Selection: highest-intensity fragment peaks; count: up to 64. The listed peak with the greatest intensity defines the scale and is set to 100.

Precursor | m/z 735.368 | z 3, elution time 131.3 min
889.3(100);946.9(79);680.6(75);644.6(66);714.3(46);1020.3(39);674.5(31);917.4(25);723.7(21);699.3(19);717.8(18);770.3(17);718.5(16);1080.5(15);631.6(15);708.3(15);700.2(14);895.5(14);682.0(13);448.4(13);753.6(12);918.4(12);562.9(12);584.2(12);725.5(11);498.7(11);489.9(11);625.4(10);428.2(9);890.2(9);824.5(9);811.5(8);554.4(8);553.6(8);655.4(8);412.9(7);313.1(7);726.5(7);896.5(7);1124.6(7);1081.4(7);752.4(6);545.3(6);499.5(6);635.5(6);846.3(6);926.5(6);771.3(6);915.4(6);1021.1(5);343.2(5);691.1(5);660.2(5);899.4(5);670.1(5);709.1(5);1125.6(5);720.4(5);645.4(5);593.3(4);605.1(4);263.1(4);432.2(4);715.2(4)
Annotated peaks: 889.3 = b14^2 | 946.9 = b15^2 | 644.6 = b10^2 | 1020.3 = b16^2 | 917.4 = y7 | 699.3 = y5 | 717.8 = b11^2 | 770.3 = y6 | 1080.5 = y8 | 895.5 = b7 | 682.0 = y11-H2O^2 | 448.4 = b7^2 | 753.6 = b12^2 | 918.4 = y7 iso1 | 562.9 = b9^2 | 584.2 = y4 | 725.5 = b5 | 498.7 = b8^2 | 489.9 = b8-H2O^2 | 428.2 = y3 | 824.5 = b6 | 655.4 = y10^2 | 313.1 = y2 | 726.5 = b5 iso1 | 896.5 = b7 iso1 | 1124.6 = b9 | 1081.4 = y8 iso1 | 635.5 = b10-H2O^2 | 771.3 = y6 iso1 | 343.2 = b1 | 899.4 = y7-H2O | 1125.6 = b9 iso1
Proposed peptide: [TMT6plex]-LPIGDVATQYFADRDM[Oxidation]F (confident)
PTMs: a TMT 6/10/11-plex tag on the N-terminus and oxidation on M16 | Chemical formula: C97[13C]4H151N22[15N]O30S | Calculated monoisotopic mass: 2203.0822 Da | Share of listed intensity explained: 61% | Cleavages seen: 13 of 16 | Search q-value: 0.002 | Neutral mass: 2203.082 Da | Termini: one end was not made by the enzyme | Residues the ladder does not order: P2-D5

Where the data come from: Organism: Homo sapiens. Experimental condition: fraction: 17. For digestion, trypsin was used. Fragment spectra were generated by CID and measured on Orbitrap Fusion Lumos. MS2 resolution: low (0.5 m/z tolerance).